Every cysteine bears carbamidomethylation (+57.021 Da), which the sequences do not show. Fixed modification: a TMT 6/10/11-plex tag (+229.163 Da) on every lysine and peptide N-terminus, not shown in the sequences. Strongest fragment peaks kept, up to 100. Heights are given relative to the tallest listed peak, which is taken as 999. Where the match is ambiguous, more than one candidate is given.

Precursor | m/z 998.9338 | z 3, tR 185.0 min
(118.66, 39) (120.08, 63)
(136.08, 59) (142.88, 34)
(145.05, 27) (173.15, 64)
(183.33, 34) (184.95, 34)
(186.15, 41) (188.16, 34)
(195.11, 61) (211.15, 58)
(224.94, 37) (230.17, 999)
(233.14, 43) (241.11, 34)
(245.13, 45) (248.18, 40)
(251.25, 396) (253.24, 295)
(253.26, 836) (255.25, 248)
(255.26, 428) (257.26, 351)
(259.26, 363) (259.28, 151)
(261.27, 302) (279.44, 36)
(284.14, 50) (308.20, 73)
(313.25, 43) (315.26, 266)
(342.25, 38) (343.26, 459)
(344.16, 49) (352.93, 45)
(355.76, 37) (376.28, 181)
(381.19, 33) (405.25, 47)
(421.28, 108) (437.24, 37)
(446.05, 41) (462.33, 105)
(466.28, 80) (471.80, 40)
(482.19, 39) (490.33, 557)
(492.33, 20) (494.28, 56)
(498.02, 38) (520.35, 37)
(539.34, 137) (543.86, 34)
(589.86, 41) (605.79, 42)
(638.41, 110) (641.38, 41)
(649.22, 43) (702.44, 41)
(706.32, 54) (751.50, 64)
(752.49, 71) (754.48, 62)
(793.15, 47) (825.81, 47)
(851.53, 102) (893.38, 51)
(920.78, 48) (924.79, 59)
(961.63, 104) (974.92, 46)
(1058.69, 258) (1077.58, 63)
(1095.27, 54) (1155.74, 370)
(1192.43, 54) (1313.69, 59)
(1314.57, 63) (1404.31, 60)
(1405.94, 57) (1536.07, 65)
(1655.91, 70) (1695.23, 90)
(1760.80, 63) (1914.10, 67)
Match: LFPPWIKPADSEPPPLLVYK
Conf.: fairly confident
Mods: only the fixed ones
Calculated mass: 2993.7603 Da
Error: +6.4 ppm
Matched intensity: 42%
Bond coverage: 9 of 19
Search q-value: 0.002
Order taken from the database: P3-E12, P15-L16
Assigned peaks:
| m/z | ion |
|---|---|
| 376.28 | y1 |
| 539.34 | y2 |
| 638.41 | y3 |
| 751.50 | y4 |
| 961.63 | y6 |
| 1058.69 | y7 |
| 1155.74 | y8 |
| 343.26 | b1 |
| 490.33 | b2 |
| 315.26 | a1 |
| 462.33 | a2 |
| 308.20 | int PPL |
| 381.19 | int PPW |
| 405.25 | int PPPL |
| 421.28 | int PPLL |
| 494.28 | int PPWI |
| 520.35 | int PPLLV |
| 641.38 | int KPAD |
| 754.48 | int PWIK |
| 851.53 | int PPWIK |
| 120.08 | imm F |
| 136.08 | imm Y |
| 230.17 | tag ion |

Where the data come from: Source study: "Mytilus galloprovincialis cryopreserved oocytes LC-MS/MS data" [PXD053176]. The biological source of the sample is Mytilus galloprovincialis. Protease used: trypsin. These spectra were measured on LTQ Orbitrap Elite.